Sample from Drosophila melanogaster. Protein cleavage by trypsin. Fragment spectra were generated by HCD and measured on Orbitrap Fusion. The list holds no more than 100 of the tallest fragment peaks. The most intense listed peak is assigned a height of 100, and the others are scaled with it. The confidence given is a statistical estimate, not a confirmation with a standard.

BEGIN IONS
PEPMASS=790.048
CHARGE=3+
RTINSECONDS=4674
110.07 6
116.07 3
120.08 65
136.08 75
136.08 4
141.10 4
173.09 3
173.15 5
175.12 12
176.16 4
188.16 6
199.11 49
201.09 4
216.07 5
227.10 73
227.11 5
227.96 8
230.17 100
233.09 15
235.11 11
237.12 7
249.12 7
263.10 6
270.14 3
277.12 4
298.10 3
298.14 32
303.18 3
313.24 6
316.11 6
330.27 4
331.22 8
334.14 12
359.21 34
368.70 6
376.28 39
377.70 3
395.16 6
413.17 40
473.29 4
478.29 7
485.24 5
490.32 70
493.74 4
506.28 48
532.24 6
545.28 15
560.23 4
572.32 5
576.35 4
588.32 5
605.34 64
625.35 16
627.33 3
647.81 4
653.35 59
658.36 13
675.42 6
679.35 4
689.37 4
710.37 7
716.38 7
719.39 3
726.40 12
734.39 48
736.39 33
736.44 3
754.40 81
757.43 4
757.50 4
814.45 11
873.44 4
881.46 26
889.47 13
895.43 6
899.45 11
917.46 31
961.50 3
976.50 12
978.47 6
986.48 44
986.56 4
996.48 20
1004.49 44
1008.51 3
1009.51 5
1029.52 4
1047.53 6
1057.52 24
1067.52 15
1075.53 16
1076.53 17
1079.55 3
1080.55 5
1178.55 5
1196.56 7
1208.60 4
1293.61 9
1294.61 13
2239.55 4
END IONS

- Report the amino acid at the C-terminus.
  K, lysine.

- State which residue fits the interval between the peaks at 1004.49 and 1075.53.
  The gap equals 71.04 and corresponds to alanine (A), which has a residue mass of 71.04.

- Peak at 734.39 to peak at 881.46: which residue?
  The separation is 147.07, consistent with phenylalanine (F) at residue mass 147.07.

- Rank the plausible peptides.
  [TMT6plex]-EFFTYSAPEADFEDNK[TMT6plex] [almost certain, 99%]

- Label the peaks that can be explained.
  376.28 is y1 | 490.32 is y2 | 605.34 is y3 | 303.18 is y3++ | 734.39 is y4 | 881.46 is y5 | 996.48 is y6 | 1067.52 is y7 | 1196.56 is y8 | 1293.61 is y9 | 359.21 is b1 | 506.28 is b2 | 653.35 is b3 | 754.40 is b4 | 917.46 is b5 | 1004.49 is b6 | 1075.53 is b7 | 473.29 is y2-NH3 | 588.32 is y3-NH3 | 716.38 is y4-H2O | 978.47 is y6-H2O | 1178.55 is y8-H2O | 736.39 is b4-H2O | 899.45 is b5-H2O | 986.48 is b6-H2O | 1057.52 is b7-H2O | 331.22 is a1 | 478.29 is a2 | 625.35 is a3 | 726.40 is a4 | 889.47 is a5 | 976.50 is a6 | 1047.53 is a7 | 173.09 is int. EA-CO | 199.11 is int. PE-CO | 201.09 is int. EA | 227.10 is int. PE | 235.11 is int. DF-CO | 249.12 is int. FT | 263.10 is int. DF | 277.12 is int. FE | 298.10 is int. EAD-H2O | 298.14 is int. APE | 316.11 is int. EAD | 334.14 is int. ADF | 413.17 is int. PEAD | 560.23 is int. PEADF | 120.08 is imm. F | 136.08 is imm. Y | 230.17 is intact tag | 1076.53 is b7 iso1 | 1294.61 is y9 iso1